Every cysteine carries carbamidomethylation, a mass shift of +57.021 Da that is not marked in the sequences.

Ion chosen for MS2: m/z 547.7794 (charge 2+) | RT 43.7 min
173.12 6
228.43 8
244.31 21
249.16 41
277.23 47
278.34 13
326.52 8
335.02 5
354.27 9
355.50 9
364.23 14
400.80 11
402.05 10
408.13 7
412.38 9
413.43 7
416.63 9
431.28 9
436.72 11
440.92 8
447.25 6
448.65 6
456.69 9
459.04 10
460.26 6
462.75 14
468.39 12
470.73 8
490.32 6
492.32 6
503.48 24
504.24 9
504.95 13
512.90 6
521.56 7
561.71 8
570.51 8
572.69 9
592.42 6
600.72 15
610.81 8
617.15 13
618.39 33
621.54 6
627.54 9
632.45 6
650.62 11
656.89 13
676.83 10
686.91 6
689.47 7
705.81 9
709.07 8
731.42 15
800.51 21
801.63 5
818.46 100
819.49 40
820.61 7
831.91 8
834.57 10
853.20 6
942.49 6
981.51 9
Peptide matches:
1. IYSLDMQPK (0.99)
Formula: C49H79N11O15S
Intensity explained: 45%
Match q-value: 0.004
Fragment assignments:
y2: 244.31
y5: 618.39
y6: 731.42
y7: 818.46
y8: 981.51
b2: 277.23
b3: 364.23
b5: 592.42
y3-H2O: 354.27
y7-H2O: 800.51
a2: 249.16
y7-H2O iso1: 801.63
y7 iso1: 819.49

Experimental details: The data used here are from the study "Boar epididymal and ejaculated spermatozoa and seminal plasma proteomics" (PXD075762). The origin of the sample is Sus scrofa domesticus. Sample conditions: strain: Pietrain; material: epididymal spermatozoa; health: mature fertile; fraction: gel band 16; extract: SDS extraction, SDS-PAGE in-gel tryptic digest. The protein sample was treated with trypsin for digestion. Data were collected with CID fragmentation on LTQ Orbitrap Velos. Fragment tolerance: 0.5 m/z.